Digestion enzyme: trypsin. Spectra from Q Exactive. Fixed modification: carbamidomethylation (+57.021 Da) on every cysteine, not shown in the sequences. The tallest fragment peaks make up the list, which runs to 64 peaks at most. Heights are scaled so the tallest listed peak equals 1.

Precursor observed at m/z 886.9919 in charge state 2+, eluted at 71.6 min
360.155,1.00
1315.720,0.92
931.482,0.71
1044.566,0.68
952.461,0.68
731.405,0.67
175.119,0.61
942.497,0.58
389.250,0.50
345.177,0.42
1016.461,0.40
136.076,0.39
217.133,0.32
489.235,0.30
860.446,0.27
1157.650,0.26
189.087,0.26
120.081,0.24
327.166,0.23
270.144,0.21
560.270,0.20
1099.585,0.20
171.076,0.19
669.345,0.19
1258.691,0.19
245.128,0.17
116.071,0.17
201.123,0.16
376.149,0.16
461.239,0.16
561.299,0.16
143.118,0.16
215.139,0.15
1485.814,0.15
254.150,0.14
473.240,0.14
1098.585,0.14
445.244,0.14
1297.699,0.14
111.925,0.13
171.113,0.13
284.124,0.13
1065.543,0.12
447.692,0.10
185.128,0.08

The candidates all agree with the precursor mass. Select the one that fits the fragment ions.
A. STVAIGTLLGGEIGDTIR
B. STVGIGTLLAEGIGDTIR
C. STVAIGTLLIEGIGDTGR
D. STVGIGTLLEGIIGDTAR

Answer: B

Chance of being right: 99%
Annotated peaks: internal GI-28 143.118, b2-18 171.076, internal GI 171.113, y1 175.119, internal LA 185.128, b2 189.087, internal TV 201.123, internal TL 215.139, b3-18 270.144, b4-18 327.166, b4 345.177, y3 389.250, y5 561.299, y7 731.405, y8 860.446, y9 931.482, y10 1044.566, y11 1157.650, y12 1258.691, y13-18 1297.699, y13 1315.720, y15 1485.814